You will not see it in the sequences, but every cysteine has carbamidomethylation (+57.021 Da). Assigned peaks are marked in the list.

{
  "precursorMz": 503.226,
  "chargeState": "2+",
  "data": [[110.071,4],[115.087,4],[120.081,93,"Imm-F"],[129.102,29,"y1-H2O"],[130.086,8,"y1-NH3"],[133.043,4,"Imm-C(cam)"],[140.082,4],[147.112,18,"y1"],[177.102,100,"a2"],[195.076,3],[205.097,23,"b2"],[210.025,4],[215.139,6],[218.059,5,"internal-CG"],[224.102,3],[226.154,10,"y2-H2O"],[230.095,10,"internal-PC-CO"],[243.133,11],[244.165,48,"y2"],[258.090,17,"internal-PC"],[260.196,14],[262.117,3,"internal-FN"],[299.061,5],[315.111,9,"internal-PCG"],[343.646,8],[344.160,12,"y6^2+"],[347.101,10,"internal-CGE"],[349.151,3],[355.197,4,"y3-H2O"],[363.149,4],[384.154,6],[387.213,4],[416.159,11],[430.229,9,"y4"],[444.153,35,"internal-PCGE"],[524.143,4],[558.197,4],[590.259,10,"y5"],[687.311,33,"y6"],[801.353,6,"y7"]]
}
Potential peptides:
1) GFNPCGEPK, almost certain
Molecular formula: C43H64N12O14S; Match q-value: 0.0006; Observed mass: 1004.437 Da; Cleavage: one end was not made by the enzyme; Order not fixed by the main ion series: G1-F2, G6-E7

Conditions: The sample under study is from Rattus norvegicus. Experimental condition: method: nanoLC-MS/MS, data-dependent acquisition, label-free. Proteolysis: trypsin.